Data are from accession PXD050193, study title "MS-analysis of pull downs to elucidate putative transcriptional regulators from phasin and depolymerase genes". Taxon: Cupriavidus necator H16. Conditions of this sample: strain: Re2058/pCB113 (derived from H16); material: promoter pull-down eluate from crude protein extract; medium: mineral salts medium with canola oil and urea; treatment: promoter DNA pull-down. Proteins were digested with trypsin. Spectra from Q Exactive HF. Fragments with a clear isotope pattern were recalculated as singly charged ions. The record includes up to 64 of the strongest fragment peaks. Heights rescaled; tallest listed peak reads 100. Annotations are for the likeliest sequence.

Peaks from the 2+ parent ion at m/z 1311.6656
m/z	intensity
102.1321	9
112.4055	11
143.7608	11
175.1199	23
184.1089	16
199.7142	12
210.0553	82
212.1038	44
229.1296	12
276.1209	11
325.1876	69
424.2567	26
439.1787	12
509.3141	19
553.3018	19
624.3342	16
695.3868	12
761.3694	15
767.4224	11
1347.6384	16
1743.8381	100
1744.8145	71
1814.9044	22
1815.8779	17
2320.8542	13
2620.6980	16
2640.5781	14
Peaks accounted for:
  175.1199 y1+ +R
  761.3694 y7+
  1347.6384 y13+
  1743.8381 y17+
  1814.9044 y18+ +A
  509.3141 b5+
  325.1876 LPN internal
  424.2567 PNLV internal
  553.3018 PNLVE internal
  624.3342 PNLVEA internal
Putative peptide: ALPNLVEAAPAVEVTEAADEAAVTDR
Confidence: 60%